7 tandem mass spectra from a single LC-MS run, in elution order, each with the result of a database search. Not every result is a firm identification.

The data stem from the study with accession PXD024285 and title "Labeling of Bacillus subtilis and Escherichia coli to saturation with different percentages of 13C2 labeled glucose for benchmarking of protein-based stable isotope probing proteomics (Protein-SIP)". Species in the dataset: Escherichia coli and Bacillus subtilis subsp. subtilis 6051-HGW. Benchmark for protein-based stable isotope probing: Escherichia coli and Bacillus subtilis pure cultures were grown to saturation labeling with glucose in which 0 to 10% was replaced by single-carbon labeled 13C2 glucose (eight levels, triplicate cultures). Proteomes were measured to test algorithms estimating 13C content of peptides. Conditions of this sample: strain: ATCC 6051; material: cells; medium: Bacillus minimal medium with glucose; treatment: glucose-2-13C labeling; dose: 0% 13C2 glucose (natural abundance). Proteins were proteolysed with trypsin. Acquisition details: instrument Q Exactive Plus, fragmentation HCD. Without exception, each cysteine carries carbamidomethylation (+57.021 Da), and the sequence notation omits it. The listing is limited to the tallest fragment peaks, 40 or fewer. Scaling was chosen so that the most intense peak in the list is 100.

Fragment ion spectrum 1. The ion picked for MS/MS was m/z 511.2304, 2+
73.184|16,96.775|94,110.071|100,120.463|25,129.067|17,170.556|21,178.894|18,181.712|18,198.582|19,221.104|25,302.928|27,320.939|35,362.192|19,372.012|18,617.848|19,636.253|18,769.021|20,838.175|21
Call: QM[Oxidation]YVHDGR [long shot]
Identified fragments: 110.071 is immonium H

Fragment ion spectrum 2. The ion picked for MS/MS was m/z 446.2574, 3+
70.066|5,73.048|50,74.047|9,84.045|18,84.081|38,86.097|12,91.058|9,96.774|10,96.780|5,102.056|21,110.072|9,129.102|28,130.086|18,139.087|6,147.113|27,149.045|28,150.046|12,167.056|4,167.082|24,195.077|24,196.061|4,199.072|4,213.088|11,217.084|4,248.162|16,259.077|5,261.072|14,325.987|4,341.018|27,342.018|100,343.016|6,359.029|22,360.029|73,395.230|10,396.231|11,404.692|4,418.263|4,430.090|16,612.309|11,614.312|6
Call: KSVHEPLQTGIK [toss-up]
Identified fragments: 70.066 is immonium P | 84.045 is immonium E-H2O | 84.081 is immonium K-NH3 | 86.097 is immonium L/I | 102.056 is immonium E | 110.072 is immonium H | 129.102 is y_1-H2O | 130.086 is y_1-NH3 | 147.113 is y_1 | 396.231 is b_7++ | 418.263 is y_4

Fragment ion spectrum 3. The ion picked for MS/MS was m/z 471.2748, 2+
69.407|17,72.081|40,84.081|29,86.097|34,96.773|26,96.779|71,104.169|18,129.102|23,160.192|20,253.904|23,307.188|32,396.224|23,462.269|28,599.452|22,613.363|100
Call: no reliable match

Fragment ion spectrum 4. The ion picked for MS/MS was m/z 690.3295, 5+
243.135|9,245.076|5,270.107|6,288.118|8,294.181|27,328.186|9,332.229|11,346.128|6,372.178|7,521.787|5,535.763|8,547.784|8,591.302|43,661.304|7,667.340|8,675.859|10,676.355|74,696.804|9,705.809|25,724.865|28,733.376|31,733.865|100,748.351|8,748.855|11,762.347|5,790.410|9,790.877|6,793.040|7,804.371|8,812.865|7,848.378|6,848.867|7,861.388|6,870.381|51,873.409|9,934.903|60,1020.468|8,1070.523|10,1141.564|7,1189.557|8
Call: no reliable match

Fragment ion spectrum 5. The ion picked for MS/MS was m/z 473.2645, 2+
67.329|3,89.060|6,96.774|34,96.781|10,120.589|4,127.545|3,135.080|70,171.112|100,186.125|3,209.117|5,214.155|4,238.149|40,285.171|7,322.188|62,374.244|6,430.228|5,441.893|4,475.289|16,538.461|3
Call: unknown

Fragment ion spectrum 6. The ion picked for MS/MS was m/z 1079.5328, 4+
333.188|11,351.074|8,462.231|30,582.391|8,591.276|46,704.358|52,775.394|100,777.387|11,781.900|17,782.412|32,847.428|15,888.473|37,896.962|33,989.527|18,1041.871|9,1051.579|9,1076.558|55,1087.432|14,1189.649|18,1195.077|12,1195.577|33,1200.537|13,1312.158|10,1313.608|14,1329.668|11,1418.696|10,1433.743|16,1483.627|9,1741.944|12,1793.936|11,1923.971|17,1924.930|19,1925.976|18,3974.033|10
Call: no reliable match

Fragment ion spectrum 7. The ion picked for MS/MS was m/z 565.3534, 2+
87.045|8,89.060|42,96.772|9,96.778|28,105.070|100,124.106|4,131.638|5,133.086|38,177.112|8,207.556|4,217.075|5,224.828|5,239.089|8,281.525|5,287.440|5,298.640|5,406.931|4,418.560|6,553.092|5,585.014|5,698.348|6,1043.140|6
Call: no peptide assigned